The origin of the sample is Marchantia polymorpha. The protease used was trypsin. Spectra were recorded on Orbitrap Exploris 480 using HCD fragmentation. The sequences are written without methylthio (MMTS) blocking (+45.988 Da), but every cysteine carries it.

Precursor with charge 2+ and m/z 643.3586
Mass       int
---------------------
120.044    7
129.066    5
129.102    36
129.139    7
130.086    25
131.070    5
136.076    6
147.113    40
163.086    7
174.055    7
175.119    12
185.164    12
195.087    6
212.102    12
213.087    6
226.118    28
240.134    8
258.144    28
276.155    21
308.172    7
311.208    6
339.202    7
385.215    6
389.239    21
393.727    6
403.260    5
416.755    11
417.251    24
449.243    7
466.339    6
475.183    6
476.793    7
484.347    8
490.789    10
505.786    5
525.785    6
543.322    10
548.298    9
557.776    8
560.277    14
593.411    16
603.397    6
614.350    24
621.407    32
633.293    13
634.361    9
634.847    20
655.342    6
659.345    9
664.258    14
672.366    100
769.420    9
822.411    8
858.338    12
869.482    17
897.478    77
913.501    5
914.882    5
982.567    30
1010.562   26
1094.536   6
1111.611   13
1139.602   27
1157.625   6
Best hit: RVSLSEPQLEK
Estimated confidence: 0.99
Also possible: n/a
Modified residues: none
Mass error: -0.9 ppm
Cleavages seen: 6 of 10
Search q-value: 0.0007
Identified fragments: 129.102 y1-H2O, 130.086 y1-NH3, 147.113 y1, 226.118 PQ internal, 258.144 y2-H2O, 276.155 y2, 339.202 PQL internal, 385.215 b7++, 389.239 y3, 449.243 b8++, 505.786 b9++, 543.322 b5, 614.350 y5, 634.847 precursor-NH3++, 655.342 b6-NH3, 672.366 b6, 769.420 b7, 869.482 a8, 897.478 b8, 982.567 a9, 1010.562 b9, 1111.611 a10, 1139.602 b10